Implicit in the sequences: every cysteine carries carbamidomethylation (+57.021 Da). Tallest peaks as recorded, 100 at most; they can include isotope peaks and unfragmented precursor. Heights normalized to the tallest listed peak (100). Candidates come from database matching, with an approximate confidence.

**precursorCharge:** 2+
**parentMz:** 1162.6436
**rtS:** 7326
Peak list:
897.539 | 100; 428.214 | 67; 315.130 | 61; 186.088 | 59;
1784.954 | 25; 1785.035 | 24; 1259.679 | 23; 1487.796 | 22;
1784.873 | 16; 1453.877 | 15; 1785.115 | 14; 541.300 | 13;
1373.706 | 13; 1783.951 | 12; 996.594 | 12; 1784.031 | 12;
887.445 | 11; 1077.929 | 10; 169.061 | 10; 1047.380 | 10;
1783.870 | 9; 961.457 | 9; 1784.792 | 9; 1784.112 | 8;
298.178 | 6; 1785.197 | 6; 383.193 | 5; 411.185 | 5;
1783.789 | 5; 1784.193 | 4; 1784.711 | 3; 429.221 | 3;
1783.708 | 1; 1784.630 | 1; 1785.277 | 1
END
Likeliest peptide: NAEIIPTVIDDFVPILNLEAK
Reliability: highly likely
Alternatives: n/a
Formula: C107H174N24O33
Monoisotopic mass: 2323.2675 Da
Precursor error: +2.2 ppm
Explained intensity: 60%
Cleavages seen: 7 of 20
Protein's organism: Sordaria macrospora
Measured neutral mass: 2323.273 Da
Residues the ladder does not order: N1-A2, P6-I9, D10-F12, P14-K21
What each peak is: b2-NH3+ at 169.061, b2+ at 186.088, int PTV at 298.178, b3+ at 315.130, b4-NH3+ at 411.185, b4+ at 428.214, b4+ isotope at 429.221, b5+ at 541.300, y8+ at 897.539, y9+ at 996.594, y12+ at 1373.706, y16+ at 1783.951

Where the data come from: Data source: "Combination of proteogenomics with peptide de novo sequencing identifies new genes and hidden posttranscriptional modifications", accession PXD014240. Sample species: Sordaria macrospora. Sample details: strain: R19027 (wild type); genotype: wild type; genome: PRJNA391581; material: mycelium; time: 7 days; medium: BMM liquid medium; method: trypsin digestion, pH 8. The digestion used trypsin.